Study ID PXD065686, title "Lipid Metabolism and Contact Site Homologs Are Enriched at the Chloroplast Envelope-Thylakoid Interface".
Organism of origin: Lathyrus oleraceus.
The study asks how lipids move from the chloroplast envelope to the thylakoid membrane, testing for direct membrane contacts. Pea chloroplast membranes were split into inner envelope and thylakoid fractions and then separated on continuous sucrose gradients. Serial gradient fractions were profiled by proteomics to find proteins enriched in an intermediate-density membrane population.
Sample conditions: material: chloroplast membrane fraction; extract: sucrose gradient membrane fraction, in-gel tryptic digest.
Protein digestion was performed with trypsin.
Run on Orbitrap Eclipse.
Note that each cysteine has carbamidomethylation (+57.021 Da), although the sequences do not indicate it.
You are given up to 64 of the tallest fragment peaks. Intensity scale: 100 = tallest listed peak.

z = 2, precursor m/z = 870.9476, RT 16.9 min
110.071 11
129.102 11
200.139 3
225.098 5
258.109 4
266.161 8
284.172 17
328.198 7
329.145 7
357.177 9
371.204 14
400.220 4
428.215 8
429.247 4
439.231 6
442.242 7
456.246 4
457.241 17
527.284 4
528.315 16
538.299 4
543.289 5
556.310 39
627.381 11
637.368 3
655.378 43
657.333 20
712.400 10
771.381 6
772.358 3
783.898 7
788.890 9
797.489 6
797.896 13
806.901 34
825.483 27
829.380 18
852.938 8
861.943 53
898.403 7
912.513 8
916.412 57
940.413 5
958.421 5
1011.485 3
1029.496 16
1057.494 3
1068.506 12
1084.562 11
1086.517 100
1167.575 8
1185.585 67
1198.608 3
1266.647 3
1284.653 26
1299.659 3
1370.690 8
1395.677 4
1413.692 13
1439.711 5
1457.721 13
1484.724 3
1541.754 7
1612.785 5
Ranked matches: {"KAGAEVVGISGDNTASHK": 0.99}
Modifications: none; Molecular formula: C72H121N23O27; Calculated monoisotopic mass: 1739.8802 Da; Share of listed intensity explained: 95%; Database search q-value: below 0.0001; From protein: Peroxiredoxin Q, chloroplastic (KIW84_040684, A0A9D5AKE0); Species: Pisum sativum
Explained peaks: y11 1086.517, y12 1185.585, y9 916.412, prec-H2O 2+ 861.943, b7 655.378, b6 556.310, y17 2+ 806.901, b9 825.483, y13 1284.653, y6 657.333, y8 829.380, y2 284.172, b5 457.241, a6 528.315, y10 1029.496, y3 371.204, b16 1457.721, y14 1413.692, b17 2+ 797.896, y11-H2O 1068.506, b12 1084.562, a7 627.381, immonium H 110.071, y1-H2O 129.102, b8 712.400, b17-H2O 2+ 788.890, int(GAEV) 357.177, b15 1370.690, b10 912.513, y2-H2O 266.161, y12-H2O 1167.575, b4 328.198, y4 442.242, y16 1541.754, y9-H2O 898.403, int(AGAE) 329.145, y16 2+ 771.381, b5-H2O 439.231, a9 797.489, y5 543.289, int(SH) 225.098, b16-H2O 1439.711, y17 1612.785, b6-H2O 538.299, int(GAE) 258.109, a5 429.247, y14-H2O 1395.677, b2 200.139, y15 1484.724, b14 1299.659, b13 1198.608, b7-H2O 637.368, y13-H2O 1266.647, y10-H2O 1011.485, y7 772.358